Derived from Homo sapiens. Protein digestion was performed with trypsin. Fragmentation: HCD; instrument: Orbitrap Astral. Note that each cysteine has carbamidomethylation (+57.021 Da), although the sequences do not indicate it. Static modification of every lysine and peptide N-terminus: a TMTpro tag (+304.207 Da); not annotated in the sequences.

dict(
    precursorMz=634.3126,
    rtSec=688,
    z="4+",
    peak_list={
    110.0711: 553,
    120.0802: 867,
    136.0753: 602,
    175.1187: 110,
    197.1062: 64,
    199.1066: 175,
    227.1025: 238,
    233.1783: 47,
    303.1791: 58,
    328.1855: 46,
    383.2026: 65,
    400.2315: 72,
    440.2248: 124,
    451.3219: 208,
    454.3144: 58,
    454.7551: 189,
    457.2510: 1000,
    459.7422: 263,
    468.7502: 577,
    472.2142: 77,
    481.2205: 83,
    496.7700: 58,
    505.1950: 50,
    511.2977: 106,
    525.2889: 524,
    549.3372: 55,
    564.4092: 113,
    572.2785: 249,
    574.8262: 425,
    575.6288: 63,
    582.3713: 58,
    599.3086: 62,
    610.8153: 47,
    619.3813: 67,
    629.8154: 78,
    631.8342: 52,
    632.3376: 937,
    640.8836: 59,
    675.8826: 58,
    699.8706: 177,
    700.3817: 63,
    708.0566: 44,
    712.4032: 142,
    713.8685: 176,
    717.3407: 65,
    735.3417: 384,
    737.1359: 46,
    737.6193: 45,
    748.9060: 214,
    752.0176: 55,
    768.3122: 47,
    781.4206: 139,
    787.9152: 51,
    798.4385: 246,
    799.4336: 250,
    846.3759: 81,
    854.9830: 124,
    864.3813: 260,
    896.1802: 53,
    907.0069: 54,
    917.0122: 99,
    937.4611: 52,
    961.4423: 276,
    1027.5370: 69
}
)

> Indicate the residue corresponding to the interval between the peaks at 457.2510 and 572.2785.
gap=115.0275; residue=aspartate (D); residue mass=115.0269

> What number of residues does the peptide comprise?
It has 18 residues.

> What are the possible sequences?
IMYSHLVDYFPEYDGPQR, 99%

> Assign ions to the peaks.
110.0711: Imm-H, 120.0802: Imm-F, 136.0753: Imm-Y, 175.1187: y(1), 199.1066: int. PE-28, 227.1025: int. PE, 303.1791: y(2), 328.1855: int. LVD, 383.2026: y(3)-17, 400.2315: y(3), 440.2248: y(4)-17, 457.2510: y(4), 459.7422: b(5)-18(2+), 468.7502: b(5)(2+), 472.2142: y(8)-18(2+), 481.2205: y(8)(2+), 505.1950: int. PEYD, 525.2889: b(6)(2+), 549.3372: b(2), 572.2785: y(5), 574.8262: b(7)(2+), 629.8154: prec-18(4+), 632.3376: b(8)(2+), 712.4032: b(3), 713.8685: b(9)(2+), 717.3407: y(6)-18, 735.3417: y(6), 781.4206: b(4)-18, 799.4336: b(4), 846.3759: y(7)-18, 864.3813: y(7), 961.4423: y(8)